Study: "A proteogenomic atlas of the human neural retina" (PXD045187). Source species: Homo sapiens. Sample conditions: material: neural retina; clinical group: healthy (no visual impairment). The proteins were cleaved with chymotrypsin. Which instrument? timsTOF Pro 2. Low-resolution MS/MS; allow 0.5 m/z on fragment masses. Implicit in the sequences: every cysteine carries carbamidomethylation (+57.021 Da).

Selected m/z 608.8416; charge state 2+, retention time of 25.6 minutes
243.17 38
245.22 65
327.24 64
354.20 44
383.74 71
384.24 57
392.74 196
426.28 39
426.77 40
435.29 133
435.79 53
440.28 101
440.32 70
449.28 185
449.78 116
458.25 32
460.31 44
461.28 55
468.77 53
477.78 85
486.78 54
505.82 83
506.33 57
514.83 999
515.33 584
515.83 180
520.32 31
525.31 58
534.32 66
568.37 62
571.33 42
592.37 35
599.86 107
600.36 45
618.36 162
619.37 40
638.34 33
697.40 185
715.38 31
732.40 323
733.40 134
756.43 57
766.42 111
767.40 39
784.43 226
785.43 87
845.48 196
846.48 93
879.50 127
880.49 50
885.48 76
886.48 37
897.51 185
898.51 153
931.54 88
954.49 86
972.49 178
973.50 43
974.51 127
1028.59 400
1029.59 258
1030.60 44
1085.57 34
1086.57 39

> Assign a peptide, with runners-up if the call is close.
STPTKLQESLL 99%

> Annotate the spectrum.
245.22 (y2 +LL); 461.28 (y4 +ES); 931.54 (y8); 1028.59 (y9 +P); 514.83 (y9++); 515.33 (b5); 756.43 (b7 +LQ); 885.48 (b8 +E); 972.49 (b9 +S); 1085.57 (b10 +L); 571.33 (y5-H2O); 505.82 (y9-H2O++); 954.49 (b9-H2O); 599.86 (parent-H2O++); 886.48 (b8 isotope); 973.50 (b9 isotope); 1029.59 (y9 isotope)

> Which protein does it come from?
S-arrestin (SAG, P10523), residues 102 to 112.

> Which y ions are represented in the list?
y2, y4, y8 and y9.